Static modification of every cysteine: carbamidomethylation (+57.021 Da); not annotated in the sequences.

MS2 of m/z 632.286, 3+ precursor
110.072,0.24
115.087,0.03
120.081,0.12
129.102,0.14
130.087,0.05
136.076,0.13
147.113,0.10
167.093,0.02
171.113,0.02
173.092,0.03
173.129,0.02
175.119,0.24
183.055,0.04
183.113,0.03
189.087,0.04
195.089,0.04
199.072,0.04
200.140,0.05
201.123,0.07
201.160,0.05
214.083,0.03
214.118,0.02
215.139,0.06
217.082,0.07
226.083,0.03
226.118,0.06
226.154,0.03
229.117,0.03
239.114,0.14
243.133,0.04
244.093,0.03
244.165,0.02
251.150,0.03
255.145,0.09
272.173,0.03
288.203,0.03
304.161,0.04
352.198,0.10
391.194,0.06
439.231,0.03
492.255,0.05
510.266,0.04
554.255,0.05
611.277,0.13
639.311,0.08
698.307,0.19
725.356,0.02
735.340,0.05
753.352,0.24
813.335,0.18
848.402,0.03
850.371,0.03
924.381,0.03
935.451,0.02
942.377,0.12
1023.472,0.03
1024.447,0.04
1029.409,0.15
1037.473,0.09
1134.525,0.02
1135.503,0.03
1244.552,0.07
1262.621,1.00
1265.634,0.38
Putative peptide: THLSAENLSEDSGYSER, 99%
Chemical formula: C77H119N23O33
Theoretical neutral mass: 1893.8341 Da
Matched intensity: 49%
Bonds covered: 15 of 16
Order taken from the database: T1-H2
Ion assignments:
| m/z | ion |
|---|---|
| 110.072 | immonium H |
| 136.076 | immonium Y |
| 173.129 | internal-LS-CO |
| 175.119 | y1 |
| 183.113 | internal-LS-H2O |
| 189.087 | internal-SE-CO |
| 199.072 | internal-SE-H2O |
| 201.123 | internal-LS |
| 217.082 | internal-SE |
| 226.083 | internal-EN-H2O |
| 239.114 | b2 |
| 244.093 | internal-EN |
| 251.150 | internal-HL |
| 304.161 | y2 |
| 352.198 | b3 |
| 391.194 | y3 |
| 439.231 | b4 |
| 492.255 | b5-H2O |
| 510.266 | b5 |
| 554.255 | y4 |
| 611.277 | y5 |
| 639.311 | b6 |
| 698.307 | y6 |
| 725.356 | a7 |
| 735.340 | b7-H2O |
| 753.352 | b7 |
| 813.335 | y7 |
| 935.451 | b9-H2O |
| 942.377 | y8 |
| 1029.409 | y9 |

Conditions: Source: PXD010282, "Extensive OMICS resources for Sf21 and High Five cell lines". Species listed for the study: Spodoptera frugiperda and Trichoplusia ni. Sample conditions: strain: Sf21; material: cells; extract: tryptic peptides, high pH reversed-phase prefractionated; method: MaxQuant Andromeda peak list, HCD FTMS. Digestion was done with trypsin. Peaks come from MaxQuant's processed lists, in which most multiply charged fragments are given as 1+.